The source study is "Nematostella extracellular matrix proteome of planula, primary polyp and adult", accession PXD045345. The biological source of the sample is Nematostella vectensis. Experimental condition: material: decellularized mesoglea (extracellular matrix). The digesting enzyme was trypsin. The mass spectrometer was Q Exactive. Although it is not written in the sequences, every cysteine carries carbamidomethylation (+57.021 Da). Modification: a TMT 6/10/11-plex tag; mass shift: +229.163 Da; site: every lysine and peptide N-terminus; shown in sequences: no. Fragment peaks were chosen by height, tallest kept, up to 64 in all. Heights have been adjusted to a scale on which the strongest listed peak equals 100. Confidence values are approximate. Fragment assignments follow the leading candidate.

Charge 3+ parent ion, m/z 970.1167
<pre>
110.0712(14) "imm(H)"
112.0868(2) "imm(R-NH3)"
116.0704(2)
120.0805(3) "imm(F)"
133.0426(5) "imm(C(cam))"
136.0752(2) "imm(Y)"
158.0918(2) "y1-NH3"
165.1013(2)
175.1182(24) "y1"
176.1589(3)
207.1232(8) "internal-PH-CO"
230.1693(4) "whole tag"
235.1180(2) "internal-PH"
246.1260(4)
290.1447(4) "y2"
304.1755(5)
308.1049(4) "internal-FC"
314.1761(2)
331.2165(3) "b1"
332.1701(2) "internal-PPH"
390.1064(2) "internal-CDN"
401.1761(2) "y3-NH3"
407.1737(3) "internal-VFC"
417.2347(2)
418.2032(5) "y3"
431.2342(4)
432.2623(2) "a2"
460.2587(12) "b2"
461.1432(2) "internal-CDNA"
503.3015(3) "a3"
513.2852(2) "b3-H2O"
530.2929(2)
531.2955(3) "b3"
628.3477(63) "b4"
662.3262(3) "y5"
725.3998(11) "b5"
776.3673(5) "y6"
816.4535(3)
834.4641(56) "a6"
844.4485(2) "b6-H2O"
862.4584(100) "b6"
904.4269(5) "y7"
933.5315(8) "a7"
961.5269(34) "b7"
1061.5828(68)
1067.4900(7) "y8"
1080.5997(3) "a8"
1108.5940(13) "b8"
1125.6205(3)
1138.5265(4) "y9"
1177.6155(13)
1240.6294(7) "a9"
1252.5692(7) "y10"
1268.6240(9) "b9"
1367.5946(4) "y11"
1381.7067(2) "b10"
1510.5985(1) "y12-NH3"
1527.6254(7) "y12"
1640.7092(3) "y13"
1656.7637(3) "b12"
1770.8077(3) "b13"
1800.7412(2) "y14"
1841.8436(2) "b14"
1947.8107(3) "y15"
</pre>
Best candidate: TEAPPHVFCICDNAYQNMLQDR
Probability: 0.99
Not ruled out: nothing close
Modifications: only the fixed ones; Chemical formula: C121[13C]4H191N34[15N]O39S3; Theoretical neutral mass: 2907.3305 Da; Precursor error: -0.8 ppm; Explained intensity: 81%; Bond coverage: 20 of 21; Precursor neutral mass: 2907.328 Da; Residues the ladder does not order: M18-L19